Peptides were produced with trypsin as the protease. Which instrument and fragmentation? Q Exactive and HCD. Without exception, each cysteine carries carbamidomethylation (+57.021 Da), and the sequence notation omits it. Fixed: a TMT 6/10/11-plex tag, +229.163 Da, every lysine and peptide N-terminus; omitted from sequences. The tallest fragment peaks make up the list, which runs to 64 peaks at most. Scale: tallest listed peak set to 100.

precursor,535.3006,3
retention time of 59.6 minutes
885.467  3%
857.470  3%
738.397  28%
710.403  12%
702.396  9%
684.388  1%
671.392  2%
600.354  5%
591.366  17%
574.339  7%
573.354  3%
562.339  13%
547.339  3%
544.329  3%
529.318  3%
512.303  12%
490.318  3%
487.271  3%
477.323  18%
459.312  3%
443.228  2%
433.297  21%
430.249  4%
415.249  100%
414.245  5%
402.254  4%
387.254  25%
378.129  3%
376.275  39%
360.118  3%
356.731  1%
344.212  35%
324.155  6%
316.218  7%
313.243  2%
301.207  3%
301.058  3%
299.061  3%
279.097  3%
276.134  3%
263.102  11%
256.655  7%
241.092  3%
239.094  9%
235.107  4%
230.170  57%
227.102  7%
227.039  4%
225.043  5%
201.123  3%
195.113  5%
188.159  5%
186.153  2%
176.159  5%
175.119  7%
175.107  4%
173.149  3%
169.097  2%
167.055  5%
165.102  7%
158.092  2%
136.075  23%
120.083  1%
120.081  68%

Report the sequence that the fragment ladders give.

The 3+ precursor at m/z 535.3006 corresponds to a neutral mass of 1602.880 Da.

Reading the y ions from the C-terminus, with water plus a proton (19.018) as the start:
y1 376.275: +357.257 = K(+229.16)
y2 477.323: +101.048 = T
y3 591.366: +114.043 = N
From the end of the y ladder to the whole peptide (MH+): 1012.52 = a stretch of undetermined residues

b series, N-terminal residue first, counted from a proton (1.007):
b1 344.212: +343.205 = N with the terminal +229.16
b2 415.249: +71.037 = A
b3 512.303: +97.054 = P
b5 738.397: +226.094 = a gap consistent with E + P
b6 885.467: +147.070 = F

b 885.467 plus y 591.366 differs from the neutral mass plus two protons by 128.06 = Q

Combined: NAP<gap 226.094>FQNTK. These steps give only the mass of each gap.

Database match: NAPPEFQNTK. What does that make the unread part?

The gap of 226.094 is PE, calculated 226.095.
Calculated mass 1602.877 Da; observed 1602.880 Da.

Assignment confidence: very strong
Marked peaks: 376.275 y1, 477.323 y2, 591.366 y3, 344.212 b1, 415.249 b2, 512.303 b3, 738.397 b5, 885.467 b6, 459.312 y2-H2O, 573.354 y3-H2O, 574.339 y3-NH3, 702.396 y4-NH3, 316.218 a1, 387.254 a2, 710.403 a5, 857.470 a6, 169.097 AP internal, 195.113 PP internal, 227.102 PE internal, 276.134 FQ internal, 324.155 PPE internal, 120.081 immonium F, 230.170 cleaved tag